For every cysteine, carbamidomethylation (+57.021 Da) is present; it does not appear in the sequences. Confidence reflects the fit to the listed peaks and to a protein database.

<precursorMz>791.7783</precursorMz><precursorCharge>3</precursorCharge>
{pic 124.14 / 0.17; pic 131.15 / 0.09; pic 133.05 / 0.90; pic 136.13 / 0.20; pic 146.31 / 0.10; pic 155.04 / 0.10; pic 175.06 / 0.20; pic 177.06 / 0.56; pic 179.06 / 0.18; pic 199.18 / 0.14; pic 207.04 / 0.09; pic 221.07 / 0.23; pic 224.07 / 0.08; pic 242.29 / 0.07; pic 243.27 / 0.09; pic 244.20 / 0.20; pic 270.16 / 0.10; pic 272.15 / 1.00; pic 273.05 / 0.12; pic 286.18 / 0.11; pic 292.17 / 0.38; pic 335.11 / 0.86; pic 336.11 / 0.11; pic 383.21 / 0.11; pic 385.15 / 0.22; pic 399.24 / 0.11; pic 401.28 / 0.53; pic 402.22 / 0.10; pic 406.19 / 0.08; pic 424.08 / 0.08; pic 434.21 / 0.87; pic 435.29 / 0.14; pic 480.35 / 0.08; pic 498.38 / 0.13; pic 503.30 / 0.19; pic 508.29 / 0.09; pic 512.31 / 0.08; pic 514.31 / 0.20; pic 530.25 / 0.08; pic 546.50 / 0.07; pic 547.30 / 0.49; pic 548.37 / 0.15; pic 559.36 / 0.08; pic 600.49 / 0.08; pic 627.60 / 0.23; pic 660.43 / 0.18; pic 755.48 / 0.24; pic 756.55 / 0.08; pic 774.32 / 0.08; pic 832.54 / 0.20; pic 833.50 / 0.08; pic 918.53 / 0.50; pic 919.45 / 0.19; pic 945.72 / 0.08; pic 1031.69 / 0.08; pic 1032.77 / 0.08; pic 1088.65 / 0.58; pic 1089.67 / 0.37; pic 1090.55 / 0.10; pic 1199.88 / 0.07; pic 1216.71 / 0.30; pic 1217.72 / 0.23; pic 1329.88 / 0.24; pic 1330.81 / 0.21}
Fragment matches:
m/z 175.06: y1
m/z 272.15: y2
m/z 401.28: y3
m/z 514.31: y4
m/z 755.48: y6
m/z 918.53: y7
m/z 1031.69: y8
m/z 1088.65: y9
m/z 1216.71: y10
m/z 1329.88: y11
m/z 207.04: b1
m/z 335.11: b2
m/z 434.21: b3
m/z 547.30: b4
m/z 660.43: b5
m/z 832.54: b7
m/z 945.72: b8
m/z 383.21: y3-H2O
m/z 530.25: b4-NH3
m/z 179.06: a1
m/z 406.19: a3
m/z 136.13: imm. Y
m/z 402.22: y3 M+1
m/z 435.29: b3 M+1
m/z 548.37: b4 M+1
m/z 756.55: y6 M+1
m/z 833.50: b7 M+1
m/z 919.45: y7 M+1
m/z 1089.67: y9 M+1
m/z 1217.72: y10 M+1
m/z 1330.81: y11 M+1
Peptide matches:
  [Carbamyl]-YQVLLDGLVLQGLYQLLEPR (high, 90%)
Modified residues: carbamylation on the N-terminus; Molecular formula: C110H177N27O31; Calculated mass: 2372.3104 Da; Mass error: +1.1 ppm; Intensity explained: 62%; Bond coverage: 17 of 19; Protein: V-type proton ATPase subunit E 1 (Atp6v1e1, P50518); Neutral mass: 2372.313 Da; Order not shown by the fragments: D6-G7, Q15-L16

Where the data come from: Species sampled: Mus musculus. Proteolysis: trypsin. Fragmentation by HCD; spectra measured on Orbitrap Fusion ETD. Low-resolution MS/MS; allow 0.5 m/z on fragment masses.